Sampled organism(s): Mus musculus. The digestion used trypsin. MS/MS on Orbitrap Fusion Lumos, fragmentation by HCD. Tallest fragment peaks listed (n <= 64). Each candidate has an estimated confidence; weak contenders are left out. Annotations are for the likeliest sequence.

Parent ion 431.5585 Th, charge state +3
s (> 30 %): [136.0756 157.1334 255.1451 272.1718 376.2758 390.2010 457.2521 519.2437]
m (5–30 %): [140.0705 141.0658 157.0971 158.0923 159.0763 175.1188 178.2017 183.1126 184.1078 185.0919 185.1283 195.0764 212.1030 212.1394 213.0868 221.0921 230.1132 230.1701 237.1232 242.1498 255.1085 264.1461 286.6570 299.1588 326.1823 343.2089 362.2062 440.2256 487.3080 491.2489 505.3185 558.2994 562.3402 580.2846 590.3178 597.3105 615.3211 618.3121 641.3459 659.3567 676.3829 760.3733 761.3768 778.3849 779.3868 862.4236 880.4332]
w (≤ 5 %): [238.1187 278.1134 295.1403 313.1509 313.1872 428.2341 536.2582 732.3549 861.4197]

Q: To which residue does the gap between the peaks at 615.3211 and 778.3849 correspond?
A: The spacing of 163.0638 matches tyrosine (Y), whose residue mass is 163.0633.

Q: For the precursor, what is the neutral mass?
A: The m/z less the proton mass (1.00728), all multiplied by 3, is 1291.654 Da.

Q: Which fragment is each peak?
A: y1 = 175.1188, y2 = 272.1718, y3 = 343.2089, y4 = 457.2521, y5 = 558.2994, y6 = 615.3211, y7 = 778.3849, b2 = 185.1283, b3 = 313.1872, y1-NH3 = 158.0923, y2-NH3 = 255.1451, y3-NH3 = 326.1823, y6-H2O = 597.3105, y6-H2O²⁺ = 299.1588, y7-H2O = 760.3733, y8-H2O = 861.4197, a2 = 157.1334, internal GT-H2O = 141.0658, internal GT = 159.0763, internal QT-H2O = 212.1030, internal YG = 221.0921, internal QT = 230.1132, internal LQ = 242.1498, Imm-Y = 136.0756

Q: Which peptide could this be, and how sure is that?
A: ALQTTYGTNAPR
Match confidence: 99%

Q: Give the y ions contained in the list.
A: y1, y2, y3, y4, y5, y6 and y7.